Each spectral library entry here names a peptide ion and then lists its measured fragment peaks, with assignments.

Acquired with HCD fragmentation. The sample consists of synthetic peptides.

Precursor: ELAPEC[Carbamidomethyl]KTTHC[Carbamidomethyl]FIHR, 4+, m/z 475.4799
129.102 3
157.134 2
175.119 3 y1+
197.128 12
215.139 7 a2+
225.123 4 b2-H2O+
227.102 3 internal-PE
243.134 2 b2+
268.165 3
296.160 2 b3-H2O+
366.683 2 y5++
375.200 6
392.687 3
397.189 33 y12++++
397.440 28 y12++++ isotope
414.948 8 y13++++
415.199 7 y13++++ isotope
427.694 3
435.213 2 y6++
440.735 3
449.235 4
453.884 3 y10+++
470.978 2 precursor-H2O++++
471.229 3 precursor-NH3++++
490.895 6
496.898 4 y11+++
519.288 2
523.246 4
529.250 100 y12+++
546.926 2
552.929 38 y13+++
572.333 3 y4+
583.320 2
606.279 5
620.352 5
656.804 8
680.322 6 y10++
703.380 2
732.360 3 y5+
744.845 6 y11++
Certainty: 99%